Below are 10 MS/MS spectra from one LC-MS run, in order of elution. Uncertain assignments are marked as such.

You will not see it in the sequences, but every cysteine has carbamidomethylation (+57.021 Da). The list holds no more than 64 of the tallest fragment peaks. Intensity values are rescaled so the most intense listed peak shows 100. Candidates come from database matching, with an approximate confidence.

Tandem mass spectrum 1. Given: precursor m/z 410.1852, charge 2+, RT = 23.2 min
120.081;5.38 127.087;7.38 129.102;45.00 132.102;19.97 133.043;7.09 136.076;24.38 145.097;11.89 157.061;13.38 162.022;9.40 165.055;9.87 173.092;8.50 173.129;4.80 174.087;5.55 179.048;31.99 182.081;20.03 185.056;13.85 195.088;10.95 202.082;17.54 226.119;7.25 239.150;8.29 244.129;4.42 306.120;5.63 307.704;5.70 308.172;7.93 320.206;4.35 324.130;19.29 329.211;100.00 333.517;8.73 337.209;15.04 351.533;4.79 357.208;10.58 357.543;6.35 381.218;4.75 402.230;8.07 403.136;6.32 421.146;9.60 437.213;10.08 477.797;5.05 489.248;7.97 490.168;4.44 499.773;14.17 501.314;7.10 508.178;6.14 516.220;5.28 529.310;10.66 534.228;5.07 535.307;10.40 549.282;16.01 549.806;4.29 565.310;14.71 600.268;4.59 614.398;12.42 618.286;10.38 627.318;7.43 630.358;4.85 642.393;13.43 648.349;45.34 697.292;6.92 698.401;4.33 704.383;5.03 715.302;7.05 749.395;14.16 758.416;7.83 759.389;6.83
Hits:
#1 SNEGHIY [0.55]
#2 another sequence or form [0.45]
Marked peaks:
136.076,imm(Y)
182.081,y1
202.082,b2
185.056,b2-NH3
618.286,y5
489.248,y4
715.302,y6-NH3
508.178,b5-NH3
174.087,a2
600.268,y5-H2O

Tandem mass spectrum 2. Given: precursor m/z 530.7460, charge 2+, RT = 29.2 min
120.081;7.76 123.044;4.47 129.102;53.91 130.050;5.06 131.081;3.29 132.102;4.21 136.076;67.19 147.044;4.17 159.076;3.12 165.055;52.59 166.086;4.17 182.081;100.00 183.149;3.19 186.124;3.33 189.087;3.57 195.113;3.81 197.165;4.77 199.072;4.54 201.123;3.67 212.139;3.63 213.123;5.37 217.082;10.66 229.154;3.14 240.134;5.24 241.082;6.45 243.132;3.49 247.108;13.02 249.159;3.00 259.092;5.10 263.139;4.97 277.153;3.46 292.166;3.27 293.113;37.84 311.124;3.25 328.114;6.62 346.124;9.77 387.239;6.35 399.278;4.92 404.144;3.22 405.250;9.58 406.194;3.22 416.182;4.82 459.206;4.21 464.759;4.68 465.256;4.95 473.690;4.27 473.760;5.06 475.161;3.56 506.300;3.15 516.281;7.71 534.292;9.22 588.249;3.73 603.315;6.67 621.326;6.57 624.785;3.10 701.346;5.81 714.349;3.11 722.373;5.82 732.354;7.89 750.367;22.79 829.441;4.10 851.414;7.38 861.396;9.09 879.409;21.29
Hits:
#1 KYLESEEY [0.98]
Marked peaks:
182.081,y1
136.076,imm(Y)
293.113,y2-H2O
750.367,b6
879.409,b7
217.082,internal ES
346.124,internal ESE
405.250,b3
534.292,b4
861.396,b7-H2O
732.354,b6-H2O
516.281,b4-H2O
851.414,a7
603.315,b5-H2O
328.114,internal ESE-H2O
621.326,b5
241.082,internal EE-H2O
387.239,b3-H2O
722.373,a6
259.092,internal EE
199.072,internal ES-H2O
459.206,internal LESE
189.087,internal ES-CO
243.132,internal LE
277.153,internal YL
292.166,b2
311.124,y2
406.194,internal YLE
506.300,a4
249.159,internal YL-CO

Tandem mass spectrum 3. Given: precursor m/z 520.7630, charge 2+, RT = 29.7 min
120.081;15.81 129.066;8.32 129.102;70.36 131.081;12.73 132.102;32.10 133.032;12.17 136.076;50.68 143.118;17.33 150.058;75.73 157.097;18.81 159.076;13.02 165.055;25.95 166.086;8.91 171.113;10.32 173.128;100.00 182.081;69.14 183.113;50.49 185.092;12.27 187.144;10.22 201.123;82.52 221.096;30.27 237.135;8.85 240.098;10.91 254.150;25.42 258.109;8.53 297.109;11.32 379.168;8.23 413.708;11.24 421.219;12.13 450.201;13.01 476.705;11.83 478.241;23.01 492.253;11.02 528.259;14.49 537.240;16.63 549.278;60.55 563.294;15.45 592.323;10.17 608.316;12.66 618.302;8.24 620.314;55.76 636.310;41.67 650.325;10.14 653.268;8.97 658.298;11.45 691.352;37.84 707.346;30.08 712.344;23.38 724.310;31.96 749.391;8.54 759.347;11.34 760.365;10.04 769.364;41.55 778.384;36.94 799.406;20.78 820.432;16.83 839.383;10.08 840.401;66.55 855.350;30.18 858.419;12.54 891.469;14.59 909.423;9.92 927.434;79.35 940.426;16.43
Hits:
#1 ISAGPSHVAAM [0.90]
Marked peaks:
173.128,a2
201.123,b2
927.434,y10
150.058,y1
840.401,y9
183.113,b2-H2O
769.364,y8
221.096,y2
254.150,b3-H2O
712.344,y7
820.432,b9
563.294,internal PSHVAA
891.469,b10
528.259,y5
421.219,internal PSHV
492.253,internal PSHVA
650.325,b7
909.423,y10-H2O
749.391,b8

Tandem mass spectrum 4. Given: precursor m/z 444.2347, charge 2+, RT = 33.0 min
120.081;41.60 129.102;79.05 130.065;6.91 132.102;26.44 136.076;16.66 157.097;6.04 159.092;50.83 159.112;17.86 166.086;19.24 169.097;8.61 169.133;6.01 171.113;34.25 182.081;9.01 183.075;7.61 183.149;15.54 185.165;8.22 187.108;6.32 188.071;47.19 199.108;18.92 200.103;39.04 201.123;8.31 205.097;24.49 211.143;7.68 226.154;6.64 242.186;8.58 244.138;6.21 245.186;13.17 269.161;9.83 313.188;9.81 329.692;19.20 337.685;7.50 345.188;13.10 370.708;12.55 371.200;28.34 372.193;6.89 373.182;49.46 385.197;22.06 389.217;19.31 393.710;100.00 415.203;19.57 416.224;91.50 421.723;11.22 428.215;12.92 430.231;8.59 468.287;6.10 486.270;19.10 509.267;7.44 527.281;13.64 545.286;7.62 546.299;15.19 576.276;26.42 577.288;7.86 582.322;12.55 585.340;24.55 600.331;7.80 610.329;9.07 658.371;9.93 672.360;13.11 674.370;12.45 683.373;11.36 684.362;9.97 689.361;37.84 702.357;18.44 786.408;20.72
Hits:
#1 TPLKENW [0.55]
#2 TPDIKQW [0.15]
#3 another sequence or form [0.30]
The fragments do not clearly separate these candidates.
Marked peaks, assuming the first:
393.710,y6++
159.092,imm(W)
689.361,y5
171.113,a2
576.276,y4
205.097,y1
385.197,y6-NH3++
786.408,y6
199.108,b2
345.188,y5++
582.322,internal PLKEN
683.373,b6

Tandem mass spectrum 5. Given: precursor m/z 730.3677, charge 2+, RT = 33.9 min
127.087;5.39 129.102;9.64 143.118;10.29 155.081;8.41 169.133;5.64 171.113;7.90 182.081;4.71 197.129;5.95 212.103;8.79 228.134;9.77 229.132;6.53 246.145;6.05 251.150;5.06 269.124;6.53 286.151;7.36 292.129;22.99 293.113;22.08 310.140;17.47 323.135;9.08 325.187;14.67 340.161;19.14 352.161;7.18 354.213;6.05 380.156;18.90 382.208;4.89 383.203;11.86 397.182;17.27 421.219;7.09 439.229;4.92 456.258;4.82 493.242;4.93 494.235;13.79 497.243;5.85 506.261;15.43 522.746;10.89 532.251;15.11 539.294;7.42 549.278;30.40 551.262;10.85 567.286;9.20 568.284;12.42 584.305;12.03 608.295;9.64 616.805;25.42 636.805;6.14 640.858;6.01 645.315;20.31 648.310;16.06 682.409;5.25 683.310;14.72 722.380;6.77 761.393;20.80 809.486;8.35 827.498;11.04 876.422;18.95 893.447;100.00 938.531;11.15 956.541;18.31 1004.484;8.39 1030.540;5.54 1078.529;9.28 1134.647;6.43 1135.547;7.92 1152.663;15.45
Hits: not identified

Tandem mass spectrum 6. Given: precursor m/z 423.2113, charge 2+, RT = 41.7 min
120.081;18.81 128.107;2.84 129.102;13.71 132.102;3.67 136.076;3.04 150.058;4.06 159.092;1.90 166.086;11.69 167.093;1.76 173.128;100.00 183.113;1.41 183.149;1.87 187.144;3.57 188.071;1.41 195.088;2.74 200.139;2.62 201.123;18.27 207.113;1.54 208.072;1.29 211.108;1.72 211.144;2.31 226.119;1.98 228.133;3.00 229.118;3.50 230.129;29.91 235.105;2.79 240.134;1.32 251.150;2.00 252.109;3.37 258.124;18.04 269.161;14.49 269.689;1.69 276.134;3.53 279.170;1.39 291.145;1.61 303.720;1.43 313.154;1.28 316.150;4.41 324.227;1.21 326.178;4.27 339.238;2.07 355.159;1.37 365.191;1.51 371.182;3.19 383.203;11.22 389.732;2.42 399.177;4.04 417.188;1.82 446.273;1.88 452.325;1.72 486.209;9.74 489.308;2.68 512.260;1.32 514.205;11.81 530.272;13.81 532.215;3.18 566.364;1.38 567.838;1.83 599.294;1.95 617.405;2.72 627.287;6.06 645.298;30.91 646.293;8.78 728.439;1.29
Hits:
#1 SLDFGGHL [0.98]
Marked peaks:
173.128,a2
645.298,y6
120.081,imm(F)
201.123,b2
269.161,y2
530.272,y5
383.203,y4
627.287,y6-H2O
316.150,b3
326.178,y3
399.177,internal FGGH
132.102,y1
229.118,internal LD
252.109,internal GGH
195.088,internal GH
251.150,y2-H2O
167.093,internal GH-CO
365.191,y4-H2O
183.113,b2-H2O

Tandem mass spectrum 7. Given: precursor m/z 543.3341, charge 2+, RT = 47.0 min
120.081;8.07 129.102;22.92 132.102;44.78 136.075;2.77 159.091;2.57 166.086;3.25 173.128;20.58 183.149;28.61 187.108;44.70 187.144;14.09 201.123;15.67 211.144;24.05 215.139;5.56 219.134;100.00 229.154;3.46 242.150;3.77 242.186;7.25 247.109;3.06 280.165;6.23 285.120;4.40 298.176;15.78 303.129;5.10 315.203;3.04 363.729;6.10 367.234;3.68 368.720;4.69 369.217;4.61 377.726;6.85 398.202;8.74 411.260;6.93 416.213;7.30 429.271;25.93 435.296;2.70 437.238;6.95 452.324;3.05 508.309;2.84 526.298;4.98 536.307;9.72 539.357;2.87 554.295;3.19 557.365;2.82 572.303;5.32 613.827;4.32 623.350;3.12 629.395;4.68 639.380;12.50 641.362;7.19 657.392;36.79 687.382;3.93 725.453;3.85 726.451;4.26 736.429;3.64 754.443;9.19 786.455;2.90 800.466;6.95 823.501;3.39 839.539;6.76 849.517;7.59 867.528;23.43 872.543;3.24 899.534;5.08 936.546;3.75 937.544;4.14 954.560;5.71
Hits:
#1 LKSNTLPISL [0.90]
Marked peaks:
219.134,y2
132.102,y1
657.392,b6
183.149,internal LP-CO
429.271,y4
211.144,internal LP
867.528,b8
298.176,internal PIS
201.123,y2-H2O
187.144,internal TL-CO
639.380,b6-H2O
754.443,b7
849.517,b8-H2O
416.213,internal SNTL
242.186,b2
411.260,y4-H2O
377.726,b7++
839.539,a8
280.165,internal PIS-H2O
954.560,b9
215.139,internal TL
303.129,internal SNT
526.298,b5-H2O
368.720,b7-H2O++
629.395,a6
369.217,b7-NH3++
285.120,internal SNT-H2O
726.451,a7
937.544,b9-H2O isotope
936.546,b9-H2O
736.429,b7-H2O

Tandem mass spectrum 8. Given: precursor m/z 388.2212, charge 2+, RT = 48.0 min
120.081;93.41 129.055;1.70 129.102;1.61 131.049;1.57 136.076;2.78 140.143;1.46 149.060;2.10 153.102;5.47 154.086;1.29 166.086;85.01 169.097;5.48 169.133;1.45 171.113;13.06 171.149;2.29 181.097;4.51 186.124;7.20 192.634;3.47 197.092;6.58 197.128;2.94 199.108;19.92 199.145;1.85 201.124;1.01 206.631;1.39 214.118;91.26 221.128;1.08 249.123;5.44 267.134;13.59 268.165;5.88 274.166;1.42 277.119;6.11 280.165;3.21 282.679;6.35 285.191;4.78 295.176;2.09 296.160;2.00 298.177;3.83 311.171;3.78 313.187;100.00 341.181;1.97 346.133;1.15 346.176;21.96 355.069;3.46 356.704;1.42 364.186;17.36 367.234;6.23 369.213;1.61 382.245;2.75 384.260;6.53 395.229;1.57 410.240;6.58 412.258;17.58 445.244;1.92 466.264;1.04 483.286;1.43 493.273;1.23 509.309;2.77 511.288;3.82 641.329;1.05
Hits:
#1 VNVVPTF [0.80]
#2 another sequence or form [0.20]
Marked peaks:
313.187,b3
120.081,imm(F)
214.118,b2
166.086,y1
346.176,y3-H2O
199.108,internal PT
412.258,b4
364.186,y3
267.134,y2
171.113,internal PT-CO
186.124,a2
197.092,b2-NH3
410.240,internal NVVP
384.260,a4
249.123,y2-H2O
285.191,a3
181.097,internal PT-H2O
298.177,internal VPT
280.165,internal VPT-H2O
197.128,internal VP
509.309,b5
171.149,internal VV-CO
295.176,b3-H2O
296.160,b3-NH3
445.244,y4-H2O
199.145,internal VV
395.229,b4-NH3
169.133,internal VP-CO

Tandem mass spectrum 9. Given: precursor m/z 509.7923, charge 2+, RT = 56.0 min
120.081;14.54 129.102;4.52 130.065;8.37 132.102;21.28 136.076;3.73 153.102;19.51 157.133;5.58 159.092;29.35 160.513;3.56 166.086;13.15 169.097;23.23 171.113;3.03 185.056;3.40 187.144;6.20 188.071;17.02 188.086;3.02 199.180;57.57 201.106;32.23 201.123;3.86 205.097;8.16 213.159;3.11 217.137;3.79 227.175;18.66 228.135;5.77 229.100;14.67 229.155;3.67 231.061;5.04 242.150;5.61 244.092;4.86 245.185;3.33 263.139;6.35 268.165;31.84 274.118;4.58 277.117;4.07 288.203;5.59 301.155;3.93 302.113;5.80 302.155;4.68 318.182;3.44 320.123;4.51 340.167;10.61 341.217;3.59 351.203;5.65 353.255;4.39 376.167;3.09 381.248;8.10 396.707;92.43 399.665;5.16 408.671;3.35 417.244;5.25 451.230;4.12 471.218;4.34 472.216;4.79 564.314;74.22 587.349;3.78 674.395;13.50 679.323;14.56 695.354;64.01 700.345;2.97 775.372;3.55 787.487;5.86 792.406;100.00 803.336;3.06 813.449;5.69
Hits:
#1 LLPMFERL [0.98]
Marked peaks:
792.406,y6
396.707,y6++
564.314,y4
695.354,y5
199.180,a2
201.106,internal PM-CO
132.102,y1
227.175,b2
229.100,internal PM
120.081,imm(F)
288.203,y2
417.244,y3
277.117,internal FE
376.167,internal PMF

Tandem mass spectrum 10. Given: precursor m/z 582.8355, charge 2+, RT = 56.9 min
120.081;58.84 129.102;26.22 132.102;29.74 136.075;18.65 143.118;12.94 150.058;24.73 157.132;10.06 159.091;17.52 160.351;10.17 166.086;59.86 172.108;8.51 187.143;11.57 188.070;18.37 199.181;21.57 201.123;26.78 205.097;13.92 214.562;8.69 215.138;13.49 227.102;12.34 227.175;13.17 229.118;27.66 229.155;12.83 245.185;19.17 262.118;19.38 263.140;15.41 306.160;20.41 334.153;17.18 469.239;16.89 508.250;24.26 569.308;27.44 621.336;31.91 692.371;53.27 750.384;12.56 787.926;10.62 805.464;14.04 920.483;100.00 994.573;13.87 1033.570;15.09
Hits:
#1 GIEHALALDIL [0.99]
Marked peaks:
920.483,b9
692.371,b7
621.336,b6
132.102,y1
508.250,b5
245.185,y2
1033.570,b10
805.464,b8
994.573,y9
227.175,y2-H2O
143.118,a2

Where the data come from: The sample material stems from Homo sapiens. The study asks whether arginines in the RG-rich regions of the human RNA-binding protein PRRC2B are methylated. HA-tagged PRRC2B was immunoprecipitated from transfected HEK 293T cells, digested with chymotrypsin and analysed by LC-MS/MS to map methylated arginines. Conditions of this sample: strain: HEK 293T; extract: chymotrypsin digest. Peptides were generated by digestion with chymotrypsin. Mass spectrometer Q Exactive, fragmentation HCD.